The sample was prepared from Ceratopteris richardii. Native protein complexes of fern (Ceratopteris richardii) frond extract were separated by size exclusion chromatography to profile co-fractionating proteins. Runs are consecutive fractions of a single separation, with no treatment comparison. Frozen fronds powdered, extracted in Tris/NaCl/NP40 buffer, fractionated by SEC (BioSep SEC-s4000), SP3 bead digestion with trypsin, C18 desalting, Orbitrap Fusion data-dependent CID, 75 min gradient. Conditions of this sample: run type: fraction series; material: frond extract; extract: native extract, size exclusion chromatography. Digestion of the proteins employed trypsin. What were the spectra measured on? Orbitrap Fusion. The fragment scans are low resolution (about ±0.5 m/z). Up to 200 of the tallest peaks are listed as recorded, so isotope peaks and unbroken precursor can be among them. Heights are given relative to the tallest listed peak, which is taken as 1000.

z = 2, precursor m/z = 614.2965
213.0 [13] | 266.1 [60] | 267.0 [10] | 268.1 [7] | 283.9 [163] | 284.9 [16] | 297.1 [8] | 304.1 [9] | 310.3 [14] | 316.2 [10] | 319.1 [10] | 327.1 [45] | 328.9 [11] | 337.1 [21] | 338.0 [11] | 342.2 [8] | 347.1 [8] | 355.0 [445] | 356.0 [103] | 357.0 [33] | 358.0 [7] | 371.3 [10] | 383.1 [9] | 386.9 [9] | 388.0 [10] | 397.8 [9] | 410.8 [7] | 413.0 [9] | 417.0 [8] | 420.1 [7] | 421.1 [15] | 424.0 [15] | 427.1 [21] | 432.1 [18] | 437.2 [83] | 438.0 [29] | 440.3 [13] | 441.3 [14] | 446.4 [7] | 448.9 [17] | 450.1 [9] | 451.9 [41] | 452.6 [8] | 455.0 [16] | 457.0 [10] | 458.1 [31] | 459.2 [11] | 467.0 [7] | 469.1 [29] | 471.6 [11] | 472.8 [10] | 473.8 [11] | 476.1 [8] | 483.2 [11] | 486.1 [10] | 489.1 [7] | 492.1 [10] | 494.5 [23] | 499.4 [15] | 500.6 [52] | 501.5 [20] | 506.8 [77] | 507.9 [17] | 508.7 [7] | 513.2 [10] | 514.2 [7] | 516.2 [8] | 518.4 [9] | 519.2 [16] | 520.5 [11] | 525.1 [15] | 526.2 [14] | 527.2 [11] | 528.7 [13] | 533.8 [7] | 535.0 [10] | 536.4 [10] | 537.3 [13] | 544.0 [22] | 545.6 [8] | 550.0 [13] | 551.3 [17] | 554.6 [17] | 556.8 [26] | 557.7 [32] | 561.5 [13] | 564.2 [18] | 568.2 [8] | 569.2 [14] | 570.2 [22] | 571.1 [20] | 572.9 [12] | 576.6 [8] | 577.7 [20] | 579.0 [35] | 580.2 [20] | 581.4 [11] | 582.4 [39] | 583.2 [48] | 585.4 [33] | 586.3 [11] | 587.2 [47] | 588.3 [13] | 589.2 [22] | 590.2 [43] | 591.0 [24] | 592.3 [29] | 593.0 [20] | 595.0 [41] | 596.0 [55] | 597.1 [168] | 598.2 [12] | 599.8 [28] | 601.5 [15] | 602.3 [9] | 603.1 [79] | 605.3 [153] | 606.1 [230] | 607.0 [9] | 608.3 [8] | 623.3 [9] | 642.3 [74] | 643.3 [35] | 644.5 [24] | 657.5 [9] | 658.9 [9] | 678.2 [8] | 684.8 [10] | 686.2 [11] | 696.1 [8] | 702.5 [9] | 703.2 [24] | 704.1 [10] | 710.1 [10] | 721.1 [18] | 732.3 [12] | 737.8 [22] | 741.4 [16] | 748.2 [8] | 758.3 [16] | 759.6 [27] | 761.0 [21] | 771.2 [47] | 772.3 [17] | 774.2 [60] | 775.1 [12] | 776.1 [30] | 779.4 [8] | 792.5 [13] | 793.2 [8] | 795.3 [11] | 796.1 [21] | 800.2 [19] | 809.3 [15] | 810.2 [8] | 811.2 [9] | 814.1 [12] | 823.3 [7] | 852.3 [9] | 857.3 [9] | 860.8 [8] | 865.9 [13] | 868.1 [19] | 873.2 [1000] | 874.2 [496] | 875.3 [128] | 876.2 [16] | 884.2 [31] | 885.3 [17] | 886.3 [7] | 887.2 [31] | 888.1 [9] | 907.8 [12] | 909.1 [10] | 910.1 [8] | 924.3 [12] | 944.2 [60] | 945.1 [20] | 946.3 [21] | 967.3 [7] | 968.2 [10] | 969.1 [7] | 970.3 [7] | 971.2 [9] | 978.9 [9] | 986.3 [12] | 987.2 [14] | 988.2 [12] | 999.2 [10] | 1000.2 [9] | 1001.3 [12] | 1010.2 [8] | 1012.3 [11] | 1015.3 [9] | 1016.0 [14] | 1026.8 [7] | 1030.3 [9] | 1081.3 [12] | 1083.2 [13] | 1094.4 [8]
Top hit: DPAAPGEASLGDK
Conf.: 0.99
Modifications: none
Elemental formula: C51H82N14O21
Intensity explained: 47%
Backbone bonds with an ion: 5 of 12
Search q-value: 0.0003
Organism: Ceratopteris richardii
Precursor neutral mass: 1226.578 Da
Fragment annotation: y9 (873.2); y9+i (874.2); b4 (355.0); prec-NH3^2 (606.1); b3 (283.9); prec-H2O^2 (605.3); b4+i (356.0); y9^2 (437.2); y10 (944.2); a4 (327.1); y6 (590.2); y8 (776.1); b9 (796.1); b4-H2O (337.1); y10+i (945.1)